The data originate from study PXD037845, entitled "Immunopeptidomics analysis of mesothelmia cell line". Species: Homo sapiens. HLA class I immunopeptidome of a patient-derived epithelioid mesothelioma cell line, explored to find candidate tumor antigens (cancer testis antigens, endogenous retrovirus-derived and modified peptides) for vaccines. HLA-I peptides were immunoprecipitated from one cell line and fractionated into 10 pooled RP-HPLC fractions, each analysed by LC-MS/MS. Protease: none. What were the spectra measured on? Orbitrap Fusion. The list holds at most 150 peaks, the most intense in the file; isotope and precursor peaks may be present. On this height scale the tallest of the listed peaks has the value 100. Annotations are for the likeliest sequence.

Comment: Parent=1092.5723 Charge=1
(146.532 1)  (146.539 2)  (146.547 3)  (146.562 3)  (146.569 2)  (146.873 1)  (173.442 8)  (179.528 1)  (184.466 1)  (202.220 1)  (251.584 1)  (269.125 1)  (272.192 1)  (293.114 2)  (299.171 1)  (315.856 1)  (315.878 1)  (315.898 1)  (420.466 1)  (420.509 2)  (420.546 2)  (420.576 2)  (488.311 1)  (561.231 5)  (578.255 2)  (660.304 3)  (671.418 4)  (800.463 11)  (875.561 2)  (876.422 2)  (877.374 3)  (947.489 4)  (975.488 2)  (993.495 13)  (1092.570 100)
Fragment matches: 293.114 b2, 299.171 int. VQA, 561.231 b4-NH3, 578.255 b4, 660.304 b5-NH3, 671.418 y6, 800.463 y7, 876.422 b7, 947.489 a8, 975.488 b8, 1092.570 parent
Putative IDs:
* YEERVQAVV	firm, 99%
Elemental formula: C48H77N13O16; Share of listed intensity explained: 72%; Bonds covered: 5 of 8; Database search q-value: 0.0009; Protein match: Spectrin beta chain, non-erythrocytic 1 (SPTBN1, Q01082); Protein positions: 474-482; Protein's organism: Homo sapiens; Precursor neutral mass: 1091.565 Da; Residues whose order the peaks leave open: Y1-E2, V5-A7